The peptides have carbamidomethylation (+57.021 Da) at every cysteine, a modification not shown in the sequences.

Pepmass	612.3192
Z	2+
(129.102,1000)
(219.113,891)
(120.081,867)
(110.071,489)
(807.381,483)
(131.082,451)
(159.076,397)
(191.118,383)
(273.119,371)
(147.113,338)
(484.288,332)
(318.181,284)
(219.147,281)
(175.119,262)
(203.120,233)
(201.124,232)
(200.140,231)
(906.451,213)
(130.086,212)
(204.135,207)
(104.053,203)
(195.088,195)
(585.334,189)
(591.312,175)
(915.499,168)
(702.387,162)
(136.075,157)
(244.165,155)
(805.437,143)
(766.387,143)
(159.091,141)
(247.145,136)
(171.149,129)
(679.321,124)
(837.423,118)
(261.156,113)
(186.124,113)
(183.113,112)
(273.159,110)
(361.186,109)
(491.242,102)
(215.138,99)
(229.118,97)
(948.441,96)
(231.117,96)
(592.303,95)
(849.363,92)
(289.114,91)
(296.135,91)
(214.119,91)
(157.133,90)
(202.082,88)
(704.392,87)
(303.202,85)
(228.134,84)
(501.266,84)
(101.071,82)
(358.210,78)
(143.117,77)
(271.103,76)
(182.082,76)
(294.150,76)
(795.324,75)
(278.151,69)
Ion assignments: 120.081 F immonium; 129.102 y1-H2O; 130.086 y1-NH3; 147.113 y1; 191.118 a2; 219.113 b2; 228.134 internal-VGA; 318.181 b3; 491.242 y4; 592.303 y5; 679.321 y6; 807.381 y8; 906.451 y9
First choice: FAVVGASTNTEK - very strong, 99%
Mods: none
Elemental formula: C53H86N14O19
Theoretical neutral mass: 1222.6194 Da
Matched intensity: 39%
Backbone bonds with an ion: 7 of 11
Source protein: CoA-binding domain-containing protein (NCU06615, Q7S9Q0)
Location: 68-79
Stretches of unproven order: F1-A2, G5-A6, N9-E11

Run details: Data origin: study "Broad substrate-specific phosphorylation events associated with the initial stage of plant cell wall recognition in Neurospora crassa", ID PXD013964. The origin of the sample is Neurospora crassa. Conditions of this sample: strain: FGSC 2489; genotype: wild type; medium: Vogel's salts, pre-grown on 2% sucrose; treatment: glucomannodextrins; dose: 2 mM; time: 2 minute. The protein sample was treated with trypsin for digestion. Instrument used: Q Exactive.